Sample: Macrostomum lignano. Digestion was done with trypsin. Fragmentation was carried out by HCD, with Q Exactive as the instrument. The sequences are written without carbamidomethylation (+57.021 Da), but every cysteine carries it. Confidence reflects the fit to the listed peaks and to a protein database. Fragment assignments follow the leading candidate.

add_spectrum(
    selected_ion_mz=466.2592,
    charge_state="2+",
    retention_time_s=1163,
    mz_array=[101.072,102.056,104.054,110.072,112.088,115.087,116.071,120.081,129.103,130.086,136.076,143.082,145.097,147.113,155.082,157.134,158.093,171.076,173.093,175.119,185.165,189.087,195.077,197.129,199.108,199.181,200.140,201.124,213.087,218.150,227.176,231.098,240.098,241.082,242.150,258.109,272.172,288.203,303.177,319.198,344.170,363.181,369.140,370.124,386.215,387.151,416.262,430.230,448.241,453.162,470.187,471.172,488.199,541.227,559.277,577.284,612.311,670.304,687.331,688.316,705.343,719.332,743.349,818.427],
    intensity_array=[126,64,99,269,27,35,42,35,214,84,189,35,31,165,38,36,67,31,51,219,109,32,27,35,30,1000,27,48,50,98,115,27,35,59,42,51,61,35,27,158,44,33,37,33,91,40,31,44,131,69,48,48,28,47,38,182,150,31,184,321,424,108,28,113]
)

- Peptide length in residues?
  Peptide length = 8 residues.

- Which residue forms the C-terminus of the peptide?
  Lysine, i.e. K.

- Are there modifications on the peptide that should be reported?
  No, there is none to report.

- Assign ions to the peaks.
  m/z 101.072: imm. Q
m/z 102.056: imm. E
m/z 129.103: y1-H2O
m/z 130.086: y1-NH3
m/z 145.097: TA-CO internal
m/z 147.113: y1
m/z 155.082: TA-H2O internal
m/z 173.093: TA internal
m/z 199.181: a2
m/z 200.140: y2-H2O
m/z 201.124: y2-NH3
m/z 213.087: ET-H2O internal
m/z 218.150: y2
m/z 227.176: b2
m/z 231.098: ET internal
m/z 240.098: QE-H2O internal
m/z 242.150: IQ internal
m/z 258.109: QE internal
m/z 319.198: y3
m/z 344.170: y6-H2O^2+
m/z 369.140: QEE-H2O internal
m/z 387.151: QEE internal
m/z 430.230: y4-H2O
m/z 448.241: y4
m/z 488.199: QEET internal
m/z 559.277: y5-H2O
m/z 577.284: y5
m/z 687.331: y6-H2O
m/z 688.316: y6-NH3
m/z 705.343: y6
m/z 818.427: y7

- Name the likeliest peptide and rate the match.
  LIQEETAK
Confidence: 99%
Other possibilities: nothing close

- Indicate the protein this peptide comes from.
  Peptidase_M24 domain-containing protein (A0A1I8HA57), residues 56 to 63; number of other genes with the same peptide: 3.

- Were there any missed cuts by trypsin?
  Zero.

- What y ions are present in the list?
  y1, y2, y3, y4, y5, y6 and y7.